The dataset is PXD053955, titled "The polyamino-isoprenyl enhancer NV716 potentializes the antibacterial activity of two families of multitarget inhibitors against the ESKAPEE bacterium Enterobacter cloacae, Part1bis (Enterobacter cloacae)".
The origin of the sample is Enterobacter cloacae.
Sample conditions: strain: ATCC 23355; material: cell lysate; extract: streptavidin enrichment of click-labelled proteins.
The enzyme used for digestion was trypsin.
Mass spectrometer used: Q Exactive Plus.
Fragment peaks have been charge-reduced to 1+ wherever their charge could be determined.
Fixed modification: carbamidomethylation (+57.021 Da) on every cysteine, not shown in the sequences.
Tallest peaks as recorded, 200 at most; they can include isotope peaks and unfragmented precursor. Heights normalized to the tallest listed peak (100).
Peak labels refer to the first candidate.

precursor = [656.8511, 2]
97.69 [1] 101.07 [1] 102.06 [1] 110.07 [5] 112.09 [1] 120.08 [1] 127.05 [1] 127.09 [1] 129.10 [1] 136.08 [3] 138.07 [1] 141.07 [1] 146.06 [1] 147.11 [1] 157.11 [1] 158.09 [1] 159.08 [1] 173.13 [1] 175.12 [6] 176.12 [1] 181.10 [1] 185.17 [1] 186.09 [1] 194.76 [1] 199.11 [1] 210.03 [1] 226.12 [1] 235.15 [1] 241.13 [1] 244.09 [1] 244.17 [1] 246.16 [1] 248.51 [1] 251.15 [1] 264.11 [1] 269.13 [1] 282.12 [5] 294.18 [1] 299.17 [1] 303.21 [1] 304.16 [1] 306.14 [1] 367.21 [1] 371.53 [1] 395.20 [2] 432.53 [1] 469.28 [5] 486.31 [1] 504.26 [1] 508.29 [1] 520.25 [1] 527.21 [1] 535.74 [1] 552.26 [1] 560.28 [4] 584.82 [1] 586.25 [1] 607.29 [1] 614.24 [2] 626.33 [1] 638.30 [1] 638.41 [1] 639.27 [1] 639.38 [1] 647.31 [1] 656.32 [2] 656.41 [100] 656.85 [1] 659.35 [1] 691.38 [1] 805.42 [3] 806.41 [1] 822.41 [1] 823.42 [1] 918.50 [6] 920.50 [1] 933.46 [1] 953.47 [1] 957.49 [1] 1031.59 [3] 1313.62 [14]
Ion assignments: 175.12 y1 +R, 691.38 y7, 805.42 y8 +N, 918.50 y9 +I, 1031.59 y10 +I, 584.82 y11^2 +H, 282.12 b3 +SGH, 395.20 b4 +I, 508.29 b5 +I, 157.11 y1-H2O, 158.09 y1-NH3, 127.05 b2-H2O, 264.11 b3-H2O, 367.21 a4, 110.07 Imm-H, 112.09 Imm-R-NH3, 176.12 y1+i
Best hit: SGHIINTSSIAGR
Confidence in the match: 0.98
Monoisotopic mass: 1311.6895 Da
Mass error: -1.4 ppm
Protein match: SDR family oxidoreductase (HWQ14_10470, A0A7H8UDR0)
Stretches of unproven order: S1-G2, T7-G12